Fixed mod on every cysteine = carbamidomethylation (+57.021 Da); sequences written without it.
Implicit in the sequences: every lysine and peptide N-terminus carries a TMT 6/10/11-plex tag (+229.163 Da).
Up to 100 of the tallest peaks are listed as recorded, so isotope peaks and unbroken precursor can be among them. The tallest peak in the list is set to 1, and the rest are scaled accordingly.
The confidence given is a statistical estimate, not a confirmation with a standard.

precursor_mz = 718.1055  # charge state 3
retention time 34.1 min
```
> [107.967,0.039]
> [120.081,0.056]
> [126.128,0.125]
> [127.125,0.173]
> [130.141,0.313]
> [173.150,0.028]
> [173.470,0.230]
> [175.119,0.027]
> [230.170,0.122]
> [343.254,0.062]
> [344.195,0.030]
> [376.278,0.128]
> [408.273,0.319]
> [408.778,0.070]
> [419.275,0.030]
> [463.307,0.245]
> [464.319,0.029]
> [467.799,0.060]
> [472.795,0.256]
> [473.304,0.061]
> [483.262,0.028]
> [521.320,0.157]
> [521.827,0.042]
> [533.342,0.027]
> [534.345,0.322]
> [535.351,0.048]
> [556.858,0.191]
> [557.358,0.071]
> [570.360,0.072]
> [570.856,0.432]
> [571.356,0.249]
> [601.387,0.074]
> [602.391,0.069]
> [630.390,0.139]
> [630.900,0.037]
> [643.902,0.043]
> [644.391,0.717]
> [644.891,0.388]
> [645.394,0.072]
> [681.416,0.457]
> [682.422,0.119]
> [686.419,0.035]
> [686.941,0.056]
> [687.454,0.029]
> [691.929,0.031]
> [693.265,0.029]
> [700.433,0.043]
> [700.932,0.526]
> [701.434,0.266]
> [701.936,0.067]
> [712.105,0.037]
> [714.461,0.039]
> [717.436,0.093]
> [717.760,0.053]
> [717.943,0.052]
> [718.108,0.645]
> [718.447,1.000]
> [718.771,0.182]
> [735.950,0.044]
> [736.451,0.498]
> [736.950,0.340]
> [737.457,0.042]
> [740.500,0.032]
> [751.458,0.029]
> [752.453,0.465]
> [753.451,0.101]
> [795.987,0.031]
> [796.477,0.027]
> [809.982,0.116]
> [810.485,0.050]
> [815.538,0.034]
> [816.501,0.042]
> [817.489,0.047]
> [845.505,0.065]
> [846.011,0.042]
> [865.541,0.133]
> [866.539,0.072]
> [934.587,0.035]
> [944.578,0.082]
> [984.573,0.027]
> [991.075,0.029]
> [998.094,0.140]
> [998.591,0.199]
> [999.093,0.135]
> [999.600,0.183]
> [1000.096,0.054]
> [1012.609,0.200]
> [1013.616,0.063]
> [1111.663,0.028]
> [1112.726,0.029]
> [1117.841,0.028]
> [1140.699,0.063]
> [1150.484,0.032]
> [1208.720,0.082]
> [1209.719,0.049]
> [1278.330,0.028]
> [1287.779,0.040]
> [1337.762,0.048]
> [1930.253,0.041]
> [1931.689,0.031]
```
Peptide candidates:
  LKDEPVFLAFASK | firm, 99%
Modifications: only the fixed ones; Elemental formula: C94[13C]12H169N18[15N]3O25; Calculated monoisotopic mass: 2151.2912 Da; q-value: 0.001; Protein's organism: Chlamydomonas reinhardtii; Measured neutral mass: 2151.295 Da; Residues whose order the peaks leave open: K2-D3
Assignments: 376.278: y1, 463.307: y2, 534.345: y3, 681.416: y4, 752.453: y5, 865.541: y6, 1012.609: y7, 1111.663: y8, 1208.720: y9, 1337.762: y10, 343.254: b1, 815.538: b3, 408.273: b3(2+), 944.578: b4, 472.795: b4(2+), 521.320: b5(2+), 1140.699: b6, 570.856: b6(2+), 1287.779: b7, 644.391: b7(2+), 700.932: b8(2+), 736.451: b9(2+), 809.982: b10(2+), 845.505: b11(2+), 691.929: b8-H2O(2+), 712.105: prec-H2O(3+), 718.108: prec(3+), 344.195: int PVF, 120.081: immonium F, 230.170: tag ion, 126.128: reporter, 127.125: reporter, 130.141: reporter, 408.778: b3(2+) M+1, 521.827: b5(2+) M+1, 535.351: y3 M+1, 571.356: b6(2+) M+1, 644.891: b7(2+) M+1, 645.394: b7(2+) M+2, 682.422: y4 M+1, 701.434: b8(2+) M+1, 701.936: b8(2+) M+2, 718.447: prec(3+) M+1, 736.950: b9(2+) M+1, 737.457: b9(2+) M+2, 753.451: y5 M+1, 810.485: b10(2+) M+1, 846.011: b11(2+) M+1, 866.539: y6 M+1, 1013.616: y7 M+1, 1209.719: y9 M+1

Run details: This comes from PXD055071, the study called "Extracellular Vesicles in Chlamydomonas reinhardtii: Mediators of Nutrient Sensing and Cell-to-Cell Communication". In terms of species, the sample is from Chlamydomonas reinhardtii. Sample conditions: material: extracellular vesicles from culture medium. Proteolysis: trypsin. Setup: Orbitrap Fusion, HCD.